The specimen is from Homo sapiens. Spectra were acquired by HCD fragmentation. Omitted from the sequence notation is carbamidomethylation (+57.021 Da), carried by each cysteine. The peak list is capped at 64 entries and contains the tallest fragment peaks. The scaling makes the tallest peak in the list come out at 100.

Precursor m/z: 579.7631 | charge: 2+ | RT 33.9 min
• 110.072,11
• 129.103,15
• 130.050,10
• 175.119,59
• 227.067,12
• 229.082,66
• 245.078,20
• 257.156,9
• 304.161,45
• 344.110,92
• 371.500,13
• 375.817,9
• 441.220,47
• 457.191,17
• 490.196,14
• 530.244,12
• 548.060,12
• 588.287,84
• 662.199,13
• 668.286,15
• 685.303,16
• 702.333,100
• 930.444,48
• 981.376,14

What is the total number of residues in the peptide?
9 residues.

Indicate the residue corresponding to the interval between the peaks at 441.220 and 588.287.
That is a gap of 147.067, so it matches phenylalanine (F) (residue mass 147.068).

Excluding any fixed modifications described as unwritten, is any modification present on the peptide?
Yes, this peptide has acetylation on the N-terminus.

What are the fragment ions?
175.12 -> y1 +R; 304.16 -> y2 +E; 441.22 -> y3 +H; 588.29 -> y4 +F; 702.33 -> y5 +N; 930.44 -> y7 +DL; 530.24 -> y8^2 +E; 229.08 -> b2 +(ac)-GE; 344.11 -> b3 +D; 457.19 -> b4 +L; 685.30 -> y5-NH3; 227.07 -> int ED-H2O; 245.08 -> int ED; 110.07 -> imm(H)

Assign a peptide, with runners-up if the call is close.
(ac)-GEDLNFHER
Match probability: 99%

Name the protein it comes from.
RIB43A-like with coiled-coils protein 2 (RIBC2, Q9H4K1), residues 148 to 156.

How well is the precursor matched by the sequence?
The calculated m/z equals 579.7624; accordingly, the error equals +1.3 ppm.

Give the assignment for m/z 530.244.
That's y8^2 at m/z 530.244, in other words the last 8 residues (EDLNFHER), charge 2+.

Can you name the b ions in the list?
b2, b3 and b4.